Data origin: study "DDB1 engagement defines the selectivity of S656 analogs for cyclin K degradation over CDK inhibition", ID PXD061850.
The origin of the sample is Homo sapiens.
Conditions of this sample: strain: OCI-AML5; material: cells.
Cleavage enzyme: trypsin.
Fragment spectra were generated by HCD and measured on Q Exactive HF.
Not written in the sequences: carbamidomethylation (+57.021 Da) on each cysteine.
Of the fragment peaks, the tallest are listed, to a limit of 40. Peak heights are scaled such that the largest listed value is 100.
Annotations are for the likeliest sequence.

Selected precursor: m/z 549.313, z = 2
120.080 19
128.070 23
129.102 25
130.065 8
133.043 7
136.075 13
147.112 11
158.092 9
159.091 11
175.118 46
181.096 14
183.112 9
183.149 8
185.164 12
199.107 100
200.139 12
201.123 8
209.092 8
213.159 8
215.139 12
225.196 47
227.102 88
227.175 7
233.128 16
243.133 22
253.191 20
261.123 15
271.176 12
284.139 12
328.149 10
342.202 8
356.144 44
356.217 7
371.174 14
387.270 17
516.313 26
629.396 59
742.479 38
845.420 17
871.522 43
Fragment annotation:
- 175.12: y1 +R
- 387.27: y3 +VL
- 516.31: y4 +E
- 629.40: y5 +L
- 742.48: y6 +I
- 871.52: y7 +E
- 227.10: b2 +(+26)-EA
- 356.14: b3 +E
- 158.09: y1-NH3
- 271.18: y2-NH3
- 209.09: b2-H2O
- 128.07: a1
- 199.11: a2
- 328.15: a3
- 185.16: internal-VL-CO
- 213.16: internal-VL
- 215.14: internal-EI-CO
- 227.18: internal-IL
- 243.13: internal-EI
- 342.20: internal-LEV
- 356.22: internal-EIL
Possible identities: {"(+26)-EAEILEVLR": 0.90}
Modified residues: an acetaldehyde adduct on the N-terminus
Intensity explained: 68%
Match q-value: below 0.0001
Taxon: Homo sapiens
Neutral mass: 1096.611 Da